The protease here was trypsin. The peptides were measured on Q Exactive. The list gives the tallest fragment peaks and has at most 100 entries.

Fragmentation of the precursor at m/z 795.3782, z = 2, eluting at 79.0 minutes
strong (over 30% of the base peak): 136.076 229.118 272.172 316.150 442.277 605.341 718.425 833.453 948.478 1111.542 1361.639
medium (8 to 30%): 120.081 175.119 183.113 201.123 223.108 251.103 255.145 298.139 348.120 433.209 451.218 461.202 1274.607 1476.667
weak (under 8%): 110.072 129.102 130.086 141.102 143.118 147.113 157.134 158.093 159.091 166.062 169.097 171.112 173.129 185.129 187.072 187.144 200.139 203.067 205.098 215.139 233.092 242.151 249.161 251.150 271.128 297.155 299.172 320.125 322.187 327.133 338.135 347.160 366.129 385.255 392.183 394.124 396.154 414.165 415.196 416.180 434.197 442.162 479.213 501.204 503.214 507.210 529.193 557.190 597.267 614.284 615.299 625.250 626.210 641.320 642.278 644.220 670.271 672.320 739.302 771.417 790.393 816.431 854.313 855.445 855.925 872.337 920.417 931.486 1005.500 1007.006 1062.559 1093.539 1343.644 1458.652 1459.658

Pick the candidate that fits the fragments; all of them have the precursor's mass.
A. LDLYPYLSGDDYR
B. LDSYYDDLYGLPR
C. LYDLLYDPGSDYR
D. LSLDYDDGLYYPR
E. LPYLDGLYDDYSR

Choice B (LDSYYDDLYGLPR). Match counts for b and y ions: 5 for A, 17 for B, 4 for C, 4 for D and 2 for E.

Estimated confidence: near certain
Identified fragments: Y immonium at 136.076, GL-CO internal at 143.118, y1-NH3 at 158.093, GL internal at 171.112, y1 at 175.119, a2 at 201.123, DS internal at 203.067, SY-CO internal at 223.108, b2 at 229.118, SY-H2O internal at 233.092, SY internal at 251.103, y2-NH3 at 255.145, y2 at 272.172, b3-H2O at 298.139, b3 at 316.150, YY internal at 327.133, DSY-H2O internal at 348.120, DSY internal at 366.129, y3 at 385.255, DLY internal at 392.183, YDD internal at 394.124, SYY-H2O internal at 396.154, SYY internal at 414.165, YYD internal at 442.162, y4 at 442.277, a4 at 451.218, b4-H2O at 461.202, b4 at 479.213, YDDL internal at 507.210, DSYY internal at 529.193, YYDD internal at 557.190, y5 at 605.341, a5 at 614.284, b5 at 642.278, y11-H2O^2 at 672.320, y6 at 718.425, y7-NH3 at 816.431, y7 at 833.453, b7-H2O at 854.313, b7 at 872.337, y8 at 948.478, y9-H2O at 1093.539, y9 at 1111.542, y10 at 1274.607, y11 at 1361.639, y12-H2O at 1458.652, y12-H2O M+1 at 1459.658, y12 at 1476.667